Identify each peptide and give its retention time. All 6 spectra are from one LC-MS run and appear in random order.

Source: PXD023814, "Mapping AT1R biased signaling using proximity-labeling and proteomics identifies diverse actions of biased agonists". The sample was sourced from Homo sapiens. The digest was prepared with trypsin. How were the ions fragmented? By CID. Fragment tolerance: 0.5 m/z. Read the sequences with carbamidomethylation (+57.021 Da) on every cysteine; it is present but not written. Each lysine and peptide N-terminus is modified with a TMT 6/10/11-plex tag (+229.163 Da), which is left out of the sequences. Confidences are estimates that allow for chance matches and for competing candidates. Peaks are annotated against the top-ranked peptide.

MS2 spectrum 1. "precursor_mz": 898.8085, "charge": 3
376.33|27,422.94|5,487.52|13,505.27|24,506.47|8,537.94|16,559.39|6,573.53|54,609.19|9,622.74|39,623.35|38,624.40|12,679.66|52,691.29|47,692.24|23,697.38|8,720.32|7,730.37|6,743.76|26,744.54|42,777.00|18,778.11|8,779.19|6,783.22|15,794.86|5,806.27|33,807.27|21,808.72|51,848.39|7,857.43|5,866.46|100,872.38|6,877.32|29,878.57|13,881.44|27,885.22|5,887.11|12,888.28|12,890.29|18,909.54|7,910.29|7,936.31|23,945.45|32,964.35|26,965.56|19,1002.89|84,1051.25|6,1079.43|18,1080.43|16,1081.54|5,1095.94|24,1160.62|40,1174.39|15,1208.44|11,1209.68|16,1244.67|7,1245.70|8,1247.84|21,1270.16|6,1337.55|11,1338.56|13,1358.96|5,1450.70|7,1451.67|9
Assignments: 422.94 b3^2+, 487.52 b4^2+, 505.27 y2, 506.47 y2 isotope, 537.94 b5^2+, 559.39 a1, 573.53 b6^2+, 622.74 b7^2+, 679.66 b8^2+, 691.29 y3, 692.24 y3 isotope, 697.38 b2-H2O, 743.76 b9^2+, 806.27 y4, 807.27 y4 isotope, 808.72 b10^2+, 866.46 b11^2+, 877.32 y5, 909.54 b12^2+, 945.45 b13^2+ or a4, 964.35 y6, 1002.89 b14^2+, 1079.43 y7, 1095.94 b15^2+, 1208.44 y8, 1244.67 b7, 1337.55 y9, 1450.70 y10
ID: KQEETAVLEEDSADWEK
Reliability: 99%
Alternatives: none found
RT: 43.1 min

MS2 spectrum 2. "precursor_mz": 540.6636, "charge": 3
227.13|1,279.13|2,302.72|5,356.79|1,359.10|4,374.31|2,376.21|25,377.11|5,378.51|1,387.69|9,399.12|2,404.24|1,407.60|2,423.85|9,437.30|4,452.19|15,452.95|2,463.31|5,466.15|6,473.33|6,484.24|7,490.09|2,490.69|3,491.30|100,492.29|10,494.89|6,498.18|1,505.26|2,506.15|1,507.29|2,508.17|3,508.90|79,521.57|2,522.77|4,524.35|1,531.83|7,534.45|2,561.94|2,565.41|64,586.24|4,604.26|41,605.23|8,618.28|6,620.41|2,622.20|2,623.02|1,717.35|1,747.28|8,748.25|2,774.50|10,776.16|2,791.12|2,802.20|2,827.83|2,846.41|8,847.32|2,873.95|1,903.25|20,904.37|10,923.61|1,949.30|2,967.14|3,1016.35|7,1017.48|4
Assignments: 302.72 y3^2+, 376.21 y1, 387.69 y5^2+, 423.85 b5^2+, 437.30 y6^2+, 452.19 b6^2+, 491.30 y2, 492.29 y2 isotope, 508.90 b7^2+, 565.41 b8^2+, 586.24 y3-H2O, 604.26 y3, 605.23 y3 isotope, 747.28 b4, 748.25 b4 isotope, 774.50 y5, 846.41 b5, 847.32 b5 isotope, 1016.35 b7, 1017.48 b7 isotope
ID: FEQIVGILDK
Reliability: 99%
Alternatives: none found
RT: 80.3 min

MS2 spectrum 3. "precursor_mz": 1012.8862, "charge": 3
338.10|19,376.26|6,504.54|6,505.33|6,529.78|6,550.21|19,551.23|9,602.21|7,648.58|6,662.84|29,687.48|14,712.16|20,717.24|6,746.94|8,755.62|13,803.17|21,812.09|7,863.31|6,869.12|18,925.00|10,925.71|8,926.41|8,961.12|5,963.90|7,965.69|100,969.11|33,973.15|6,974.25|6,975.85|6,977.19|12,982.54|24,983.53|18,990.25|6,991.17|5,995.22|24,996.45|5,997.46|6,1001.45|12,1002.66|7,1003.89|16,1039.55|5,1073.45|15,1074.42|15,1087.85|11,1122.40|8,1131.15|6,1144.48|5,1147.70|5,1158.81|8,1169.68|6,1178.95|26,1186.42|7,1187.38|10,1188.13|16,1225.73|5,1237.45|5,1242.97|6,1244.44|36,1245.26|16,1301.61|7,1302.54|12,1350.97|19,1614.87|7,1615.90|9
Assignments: 338.10 y2, 550.21 y4, 551.23 y4 isotope, 662.84 b10^2+, 687.48 b5, 712.16 b11^2+, 755.62 b12^2+ or y13-H2O^2+, 803.17 b13-H2O^2+, 812.09 b13^2+, 863.31 y7, 982.54 b16^2+, 1039.55 b8-H2O, 1073.45 y9, 1087.85 b18^2+, 1131.15 b19^2+, 1169.68 y10-H2O, 1178.95 b20-H2O^2+ or b20-NH3^2+, 1186.42 b9, 1188.13 b20^2+, 1244.44 b21^2+, 1301.61 y11, 1614.87 y14, 1615.90 y14 isotope
ID: SIGSLPCLEHVSLLNNPLSIIPDYR
Reliability: 99%
Alternatives: none found
RT: 98.8 min

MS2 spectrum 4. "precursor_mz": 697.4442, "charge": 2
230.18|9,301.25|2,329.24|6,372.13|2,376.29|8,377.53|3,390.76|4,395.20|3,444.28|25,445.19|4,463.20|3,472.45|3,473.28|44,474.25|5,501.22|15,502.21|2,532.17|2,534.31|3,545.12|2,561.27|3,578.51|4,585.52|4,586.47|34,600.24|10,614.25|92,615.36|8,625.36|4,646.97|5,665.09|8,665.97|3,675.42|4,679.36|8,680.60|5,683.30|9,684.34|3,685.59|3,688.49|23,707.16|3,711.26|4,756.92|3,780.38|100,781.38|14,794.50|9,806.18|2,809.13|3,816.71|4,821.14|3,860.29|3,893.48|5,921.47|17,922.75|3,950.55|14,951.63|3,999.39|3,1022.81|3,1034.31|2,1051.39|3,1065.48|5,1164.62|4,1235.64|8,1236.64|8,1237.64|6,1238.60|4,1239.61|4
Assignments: 301.25 a1, 329.24 b1, 376.29 y1, 390.76 y5^2+, 444.28 b2, 445.19 b2 isotope, 473.28 y2 or a3, 501.22 b3, 502.21 b3 isotope, 586.47 y3, 614.25 b4, 615.36 b4 isotope, 683.30 y4, 684.34 y4 isotope, 688.49 prec-H2O^2+, 711.26 b5, 780.38 y5, 781.38 y5 isotope, 921.47 b7, 950.55 y7, 951.63 y7 isotope, 1065.48 y8
ID: VDGLPPLPK
Reliability: 99%
Alternatives: none found
RT: 53.1 min

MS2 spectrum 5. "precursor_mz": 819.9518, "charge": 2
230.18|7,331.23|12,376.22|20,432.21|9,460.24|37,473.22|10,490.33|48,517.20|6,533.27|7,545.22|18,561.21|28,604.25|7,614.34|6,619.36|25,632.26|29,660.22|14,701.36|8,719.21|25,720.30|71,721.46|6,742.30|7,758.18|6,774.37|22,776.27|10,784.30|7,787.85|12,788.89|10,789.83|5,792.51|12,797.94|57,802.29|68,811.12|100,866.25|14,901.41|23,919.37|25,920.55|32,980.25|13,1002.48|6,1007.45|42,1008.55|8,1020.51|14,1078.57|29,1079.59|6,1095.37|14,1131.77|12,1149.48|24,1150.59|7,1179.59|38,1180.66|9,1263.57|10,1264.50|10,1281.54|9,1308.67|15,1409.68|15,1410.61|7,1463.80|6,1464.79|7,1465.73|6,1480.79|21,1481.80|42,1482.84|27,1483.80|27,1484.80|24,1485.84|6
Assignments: 331.23 b1, 376.22 y1, 432.21 a2, 460.24 b2, 473.22 y2-NH3, 490.33 y2, 533.27 a3, 561.21 b3, 604.25 a4, 614.34 b4-H2O, 619.36 y3, 632.26 b4, 701.36 b5-H2O, 719.21 b5, 720.30 y4, 721.46 y4 isotope, 802.29 b6-H2O or y5-NH3, 811.12 prec-H2O^2+, 901.41 b7-H2O, 919.37 b7, 920.55 y6, 1002.48 b8-H2O, 1007.45 y7, 1008.55 y7 isotope, 1020.51 b8, 1078.57 y8, 1079.59 y8 isotope, 1149.48 b9, 1150.59 b9 isotope, 1179.59 y9, 1180.66 y9 isotope, 1263.57 b10, 1264.50 b10 isotope, 1308.67 y10
ID: TETASTVTENK
Reliability: 99%
Alternatives: none found
RT: 13.3 min

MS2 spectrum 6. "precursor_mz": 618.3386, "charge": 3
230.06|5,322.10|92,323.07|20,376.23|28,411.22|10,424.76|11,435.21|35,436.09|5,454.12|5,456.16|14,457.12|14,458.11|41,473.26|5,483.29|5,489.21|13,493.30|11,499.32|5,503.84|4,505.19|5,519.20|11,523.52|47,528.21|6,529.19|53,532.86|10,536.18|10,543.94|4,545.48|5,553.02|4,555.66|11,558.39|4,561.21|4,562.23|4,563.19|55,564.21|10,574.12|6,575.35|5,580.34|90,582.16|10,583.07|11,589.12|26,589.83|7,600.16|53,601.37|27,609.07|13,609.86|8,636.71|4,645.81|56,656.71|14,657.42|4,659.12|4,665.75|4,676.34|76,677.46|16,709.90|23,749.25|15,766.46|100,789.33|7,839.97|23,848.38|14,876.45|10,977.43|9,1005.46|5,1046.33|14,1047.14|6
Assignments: 322.10 y2, 424.76 b6^2+, 435.21 y3, 436.09 y3 isotope, 489.21 b7^2+, 532.86 b8^2+, 553.02 y9^2+, 563.19 y4, 564.21 y4 isotope, 580.34 b9-H2O^2+, 589.12 b9^2+, 645.81 b10^2+, 676.34 y5, 677.46 y5 isotope, 709.90 b11^2+, 749.25 b5, 766.46 b12^2+, 789.33 y6, 839.97 b13^2+, 848.38 b6, 876.45 y7, 977.43 b7, 1005.46 y8
ID: GEADFVESLLQLFR
Reliability: 99%
Alternatives: none found
RT: 111.7 min